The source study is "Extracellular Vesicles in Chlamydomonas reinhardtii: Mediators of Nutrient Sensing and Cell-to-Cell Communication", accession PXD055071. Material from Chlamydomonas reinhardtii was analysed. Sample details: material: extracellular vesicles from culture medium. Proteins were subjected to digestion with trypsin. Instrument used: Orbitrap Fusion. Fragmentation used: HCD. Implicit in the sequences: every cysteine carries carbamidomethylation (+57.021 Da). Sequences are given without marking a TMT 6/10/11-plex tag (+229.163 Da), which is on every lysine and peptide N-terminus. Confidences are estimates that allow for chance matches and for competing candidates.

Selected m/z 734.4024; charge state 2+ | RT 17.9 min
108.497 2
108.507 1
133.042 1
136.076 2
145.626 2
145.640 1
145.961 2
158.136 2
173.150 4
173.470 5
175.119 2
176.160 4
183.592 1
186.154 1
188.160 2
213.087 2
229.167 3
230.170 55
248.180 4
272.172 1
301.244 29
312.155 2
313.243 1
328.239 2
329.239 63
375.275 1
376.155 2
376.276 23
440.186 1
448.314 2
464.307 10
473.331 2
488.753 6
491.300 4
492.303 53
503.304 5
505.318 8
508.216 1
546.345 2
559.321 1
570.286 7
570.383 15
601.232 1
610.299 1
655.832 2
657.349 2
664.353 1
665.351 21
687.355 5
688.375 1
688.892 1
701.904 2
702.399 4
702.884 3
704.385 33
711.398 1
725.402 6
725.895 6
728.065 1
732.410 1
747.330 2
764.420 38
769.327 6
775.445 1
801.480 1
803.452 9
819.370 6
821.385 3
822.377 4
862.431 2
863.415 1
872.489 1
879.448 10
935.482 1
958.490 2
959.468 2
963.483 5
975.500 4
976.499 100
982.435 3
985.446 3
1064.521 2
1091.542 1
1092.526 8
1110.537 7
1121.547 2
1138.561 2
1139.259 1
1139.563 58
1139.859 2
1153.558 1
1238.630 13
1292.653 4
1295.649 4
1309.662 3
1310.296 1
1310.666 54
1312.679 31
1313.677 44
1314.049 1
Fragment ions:
mz,ion
376.276,y1 +K
505.318,y2 +E
665.351,y3 +C
764.420,y4 +V
879.448,y5 +D
976.499,y6 +P
488.753,y6^2
1139.563,y7 +Y
570.286,y7^2
329.239,b1 +V
492.303,b2 +Y
704.385,b4 +PD
803.452,b5 +V
963.483,b6 +C
1092.526,b7 +E
958.490,y6-H2O
959.468,y6-NH3
1121.547,y7-H2O
301.244,a1
464.307,a2
935.482,a6
725.402,precursor-H2O^2
725.895,precursor-NH3^2
213.087,internal-PD
312.155,internal-PDV
601.232,internal-PDVCE
133.042,imm. C(cam)
136.076,imm. Y
230.170,cleaved tag
Rank 1: VYPDVCEK, 99%
PTMs: only the fixed ones
Error: +3.9 ppm
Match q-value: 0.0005
Order taken from the database: none